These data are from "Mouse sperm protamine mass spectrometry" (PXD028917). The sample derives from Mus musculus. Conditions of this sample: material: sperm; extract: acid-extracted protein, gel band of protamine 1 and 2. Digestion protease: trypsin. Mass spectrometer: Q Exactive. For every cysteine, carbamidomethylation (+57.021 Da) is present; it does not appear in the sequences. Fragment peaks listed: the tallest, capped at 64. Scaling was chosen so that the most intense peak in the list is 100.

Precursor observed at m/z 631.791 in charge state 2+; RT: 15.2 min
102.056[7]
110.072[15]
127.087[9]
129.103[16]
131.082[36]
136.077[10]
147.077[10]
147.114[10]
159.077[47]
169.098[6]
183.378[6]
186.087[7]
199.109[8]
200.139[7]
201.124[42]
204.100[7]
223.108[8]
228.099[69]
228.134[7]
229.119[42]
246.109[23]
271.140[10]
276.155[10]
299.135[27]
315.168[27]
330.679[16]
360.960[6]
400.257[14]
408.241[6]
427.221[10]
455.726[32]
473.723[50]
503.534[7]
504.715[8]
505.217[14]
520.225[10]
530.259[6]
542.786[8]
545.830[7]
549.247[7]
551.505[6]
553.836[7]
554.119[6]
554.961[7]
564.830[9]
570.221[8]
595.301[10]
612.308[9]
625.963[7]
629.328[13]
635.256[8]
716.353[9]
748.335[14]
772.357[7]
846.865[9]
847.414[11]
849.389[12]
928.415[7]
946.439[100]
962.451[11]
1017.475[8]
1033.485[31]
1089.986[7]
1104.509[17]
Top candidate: SASAPTLDDEEK - 0.99
Modified residues: none; Calculated mass: 1261.5674 Da; Intensity explained: 57%; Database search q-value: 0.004; Protein match: Marginal zone B- and B1-cell-specific protein (Mzb1, Q9D8I1); Protein positions: 27-38; Species: Mus musculus; Observed mass: 1261.567 Da; Cleavage: one end was not made by the enzyme; Residues whose order the peaks leave open: S1-A2, D9-E10
Annotation: 102.06 = immonium E; 129.10 = y1-H2O; 131.08 = a2; 147.11 = y1; 159.08 = b2; 169.10 = internal-AP; 199.11 = internal-PT; 201.12 = internal-LD-CO; 228.10 = b3-H2O; 229.12 = internal-LD; 246.11 = b3; 276.16 = y2; 299.14 = b4-H2O; 427.22 = internal-PTLD; 473.72 = y8++; 520.23 = y4; 635.26 = y5; 748.34 = y6; 849.39 = y7; 946.44 = y8; 1017.48 = y9; 1104.51 = y10